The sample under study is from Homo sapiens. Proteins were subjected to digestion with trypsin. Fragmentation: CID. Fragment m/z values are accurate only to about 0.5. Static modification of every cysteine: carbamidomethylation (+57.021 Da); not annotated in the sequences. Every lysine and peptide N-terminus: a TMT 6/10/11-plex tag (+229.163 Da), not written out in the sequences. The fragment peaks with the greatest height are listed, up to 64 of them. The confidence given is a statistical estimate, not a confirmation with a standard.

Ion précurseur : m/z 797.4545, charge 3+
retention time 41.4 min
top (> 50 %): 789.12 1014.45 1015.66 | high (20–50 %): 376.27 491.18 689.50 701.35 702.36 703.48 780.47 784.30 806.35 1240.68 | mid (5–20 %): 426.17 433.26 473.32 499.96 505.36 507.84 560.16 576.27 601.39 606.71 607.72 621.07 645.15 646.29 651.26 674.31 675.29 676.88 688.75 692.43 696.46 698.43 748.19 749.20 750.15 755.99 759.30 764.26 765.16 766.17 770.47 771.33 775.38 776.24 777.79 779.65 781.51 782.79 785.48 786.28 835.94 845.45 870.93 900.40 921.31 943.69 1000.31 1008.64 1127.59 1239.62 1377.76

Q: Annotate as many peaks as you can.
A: {"y1+": 376.27, "y2+": 433.26, "y5+": 702.36, "y8+": 1014.45, "y8++": 507.84, "y9++": 576.27, "b3+": 491.18, "b5+": 701.35, "b10+": 1239.62, "b11++": 688.75, "y7-NH3+": 900.40, "y14++ or b14++": 845.45, "y5+ 13C": 703.48}

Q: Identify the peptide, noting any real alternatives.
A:
- SSSPLPTVQLHPQSPTAGK (0.99)

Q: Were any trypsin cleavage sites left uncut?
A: No missed cleavages.

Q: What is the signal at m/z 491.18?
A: At m/z 491.18 the ion is b3+, which denotes the first 3 residues (SSS), charge 1+.

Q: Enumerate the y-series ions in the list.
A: y1, y2, y5, y8 and y9.

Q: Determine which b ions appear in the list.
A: b3, b5, b10 and b11.